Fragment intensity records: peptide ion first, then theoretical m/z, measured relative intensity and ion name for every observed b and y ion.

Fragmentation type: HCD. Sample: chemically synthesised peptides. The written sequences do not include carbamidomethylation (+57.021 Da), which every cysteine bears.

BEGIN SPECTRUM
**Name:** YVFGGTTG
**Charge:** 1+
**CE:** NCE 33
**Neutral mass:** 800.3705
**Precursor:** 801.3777
638.31 5 [y7+]
625.30 5 [b6+]
539.25 39 [y6+]
524.25 8 [b5+]
467.23 11 [b4+]
410.21 10 [b3+]
278.13 8 [y3+]
263.14 100 [b2+]
177.09 31 [y2+]
END SPECTRUM

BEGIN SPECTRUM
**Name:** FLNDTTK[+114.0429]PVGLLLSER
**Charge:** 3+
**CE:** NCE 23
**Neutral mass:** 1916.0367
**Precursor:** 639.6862
1300.69 4 [b11+]
1187.61 2 [b10+]
1130.58 3 [b9+]
983.59 45 [y9+]
934.46 28 [b7+]
886.54 9 [y8+]
885.49 8 [y15++]
828.95 100 [y14++]
787.47 57 [y7+]
771.93 17 [y13++]
763.93 5 [b13++]
730.45 10 [y6+]
714.41 15 [y12++]
707.39 15 [b12++]
692.33 8 [b6+]
663.89 12 [y11++]
650.85 17 [b11++]
617.36 44 [y5+]
613.37 13 [y10++]
594.31 5 [b10++]
591.28 8 [b5+]
565.80 9 [b9++]
516.26 2 [b8++]
504.28 63 [y4+]
492.30 66 [y9++]
490.23 8 [b4+]
467.74 6 [b7++]
394.24 2 [y7++]
391.19 32 [y3+]
375.20 7 [b3+]
365.73 2 [y6++]
309.18 5 [y5++]
304.16 4 [y2+]
261.16 34 [b2+]
175.12 2 [y1+]
END SPECTRUM

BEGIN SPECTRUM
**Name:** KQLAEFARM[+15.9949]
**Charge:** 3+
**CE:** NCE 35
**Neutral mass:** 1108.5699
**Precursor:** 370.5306
717.39 2 [b6+]
669.30 6 [y5+]
570.32 18 [b5+]
540.26 51 [y4+]
441.28 42 [b4+]
393.19 100 [y3+]
370.24 89 [b3+]
322.15 30 [y2+]
270.63 12 [y4++]
257.16 21 [b2+]
197.10 3 [y3++]
166.05 13 [y1+]
END SPECTRUM

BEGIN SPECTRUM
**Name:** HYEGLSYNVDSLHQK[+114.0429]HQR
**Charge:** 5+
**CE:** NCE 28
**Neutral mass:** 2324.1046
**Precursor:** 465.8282
947.49 8 [y6+]
810.43 13 [y5+]
738.38 51 [y11++]
687.31 19 [b6+]
681.36 40 [y10++]
631.82 100 [y9++]
600.28 33 [b5+]
575.95 4 [y13+++]
574.31 28 [y8++]
546.94 5 [y12+++]
530.79 10 [y7++]
492.59 5 [y11+++]
487.19 59 [b4+]
474.25 24 [y6++]
454.57 9 [y10+++]
440.24 9 [y3+]
430.17 6 [b3+]
421.55 7 [y9+++]
405.72 3 [y5++]
383.21 7 [y8+++]
344.16 4 [b6++]
303.18 5 [y2+]
301.13 23 [b2+]
220.62 2 [y3++]
175.12 8 [y1+]
END SPECTRUM

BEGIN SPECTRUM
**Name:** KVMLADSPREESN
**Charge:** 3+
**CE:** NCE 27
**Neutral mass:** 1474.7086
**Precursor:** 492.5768
1117.51 3 [y10+]
933.39 3 [y8+]
818.36 5 [y7+]
745.39 7 [b7+]
731.33 20 [y6+]
672.33 100 [b12++]
658.36 51 [b6+]
634.28 3 [y5+]
628.82 60 [b11++]
564.30 7 [b10++]
543.33 16 [b5+]
499.78 5 [b9++]
472.30 25 [b4+]
409.69 3 [y7++]
373.20 5 [b7++]
366.17 10 [y6++]
359.21 10 [b3+]
329.68 3 [b6++]
272.17 3 [b5++]
228.17 7 [b2+]
220.09 16 [y2+]
133.06 83 [y1+]
END SPECTRUM

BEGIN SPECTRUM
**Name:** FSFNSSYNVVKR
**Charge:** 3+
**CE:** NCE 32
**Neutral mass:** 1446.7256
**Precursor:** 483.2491
1066.56 56 [y9+]
952.52 100 [y8+]
865.49 77 [y7+]
778.46 67 [y6+]
650.84 53 [y11++]
615.39 81 [y5+]
607.32 31 [y10++]
533.79 76 [y9++]
501.35 38 [y4+]
476.76 70 [y8++]
433.25 25 [y7++]
402.28 63 [y3+]
389.73 15 [y6++]
303.21 19 [y2+]
235.11 76 [b2+]
175.12 46 [y1+]
END SPECTRUM

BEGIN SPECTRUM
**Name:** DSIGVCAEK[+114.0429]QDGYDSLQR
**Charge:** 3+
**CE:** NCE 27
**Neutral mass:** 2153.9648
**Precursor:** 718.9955
1523.71 4 [y12+]
1452.67 5 [y11+]
1323.63 12 [y10+]
1081.49 31 [y9+]
1074.49 3 [b9+]
976.96 11 [y16++]
953.43 55 [y8+]
920.42 100 [y15++]
891.91 19 [y14++]
842.37 92 [y13++]
838.41 56 [y7+]
832.35 2 [b8+]
781.38 16 [y6+]
762.36 20 [y12++]
726.84 8 [y11++]
703.31 3 [b7+]
662.32 18 [y10++]
659.29 1 [b11++]
632.27 2 [b6+]
618.32 39 [y5+]
541.25 2 [y9++]
503.29 30 [y4+]
472.24 11 [b5+]
416.26 6 [y3+]
391.20 2 [y6++]
373.17 35 [b4+]
316.15 8 [b3+]
303.18 13 [y2+]
203.07 17 [b2+]
175.12 11 [y1+]
END SPECTRUM

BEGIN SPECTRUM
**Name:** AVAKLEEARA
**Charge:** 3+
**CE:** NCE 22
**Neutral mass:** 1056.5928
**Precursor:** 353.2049
688.36 21 [y6+]
575.28 10 [y5+]
493.79 19 [y9++]
446.24 6 [y4+]
444.25 100 [y8++]
408.73 19 [y7++]
317.19 5 [y3+]
171.11 13 [b2+]
END SPECTRUM

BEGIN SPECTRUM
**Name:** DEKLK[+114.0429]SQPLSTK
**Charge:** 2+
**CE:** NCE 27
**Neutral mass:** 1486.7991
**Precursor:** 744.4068
1153.62 35 [b9+]
1115.64 63 [y9+]
1002.56 73 [y8+]
943.48 40 [b7+]
760.42 66 [y7+]
728.39 38 [b5+]
686.89 100 [y11++]
622.37 70 [y10++]
545.33 66 [y5+]
486.26 33 [b4+]
373.17 12 [b3+]
335.19 38 [y3+]
248.16 20 [y2+]
147.11 14 [y1+]
END SPECTRUM

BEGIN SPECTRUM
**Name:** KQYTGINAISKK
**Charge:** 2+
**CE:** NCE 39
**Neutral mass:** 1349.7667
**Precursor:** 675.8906
1222.68 16 [y11+]
1204.67 8 [b11+]
1094.62 68 [y10+]
1076.57 12 [b10+]
931.56 48 [y9+]
876.46 20 [b8+]
830.51 36 [y8+]
805.42 16 [b7+]
773.49 8 [y7+]
691.38 16 [b6+]
660.40 36 [y6+]
602.84 8 [b11++]
578.29 8 [b5+]
546.36 28 [y5+]
521.27 8 [b4+]
475.32 36 [y4+]
438.73 4 [b8++]
420.22 20 [b3+]
362.24 100 [y3+]
275.21 44 [y2+]
257.16 36 [b2+]
147.11 44 [y1+]
END SPECTRUM

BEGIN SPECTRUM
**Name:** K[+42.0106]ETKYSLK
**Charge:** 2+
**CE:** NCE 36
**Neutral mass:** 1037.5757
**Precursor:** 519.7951
868.48 23 [y7+]
779.39 24 [b6+]
739.43 37 [y6+]
692.36 12 [b5+]
638.39 8 [y5+]
529.30 5 [b4+]
510.29 26 [y4+]
401.20 17 [b3+]
347.23 20 [y3+]
300.16 29 [b2+]
260.20 18 [y2+]
147.11 100 [y1+]
END SPECTRUM

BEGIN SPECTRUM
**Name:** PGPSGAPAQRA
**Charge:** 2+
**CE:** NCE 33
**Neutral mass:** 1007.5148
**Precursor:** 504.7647
911.47 51 [y10+]
854.45 97 [y9+]
757.40 56 [y8+]
670.36 52 [y7+]
613.34 16 [y6+]
542.30 100 [y5+]
467.22 13 [b6+]
460.24 2 [b10++]
456.24 15 [y10++]
445.25 4 [y4+]
427.73 60 [y9++]
396.19 3 [b5+]
374.21 3 [y3+]
339.17 8 [b4+]
307.17 1 [y6++]
271.66 4 [y5++]
252.13 7 [b3+]
246.16 3 [y2+]
155.08 44 [b2+]
END SPECTRUM

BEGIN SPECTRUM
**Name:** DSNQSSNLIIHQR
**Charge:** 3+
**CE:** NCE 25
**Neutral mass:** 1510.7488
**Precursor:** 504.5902
1067.60 1 [y9+]
980.56 3 [y8+]
893.53 3 [y7+]
779.49 4 [y6+]
698.87 1 [y12++]
666.40 13 [y5+]
655.35 39 [y11++]
598.33 33 [y10++]
553.32 30 [y4+]
534.30 100 [y9++]
490.79 31 [y8++]
447.27 9 [y7++]
445.17 5 [b4+]
440.24 15 [y3+]
390.25 6 [y6++]
333.71 7 [y5++]
317.11 4 [b3+]
303.18 6 [y2+]
277.16 3 [y4++]
220.62 1 [y3++]
203.07 14 [b2+]
175.12 1 [y1+]
END SPECTRUM

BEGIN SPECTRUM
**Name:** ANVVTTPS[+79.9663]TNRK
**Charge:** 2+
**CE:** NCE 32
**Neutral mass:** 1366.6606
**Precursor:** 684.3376
1083.52 18 [y9+]
984.45 36 [y8+]
883.40 10 [y7+]
782.36 20 [y6+]
648.82 3 [y11++]
591.80 5 [y10++]
542.26 6 [y9++]
518.30 7 [y4+]
492.73 4 [y8++]
485.27 10 [b5+]
391.68 3 [y6++]
384.22 17 [b4+]
285.16 98 [b3+]
186.09 100 [b2+]
147.11 8 [y1+]
END SPECTRUM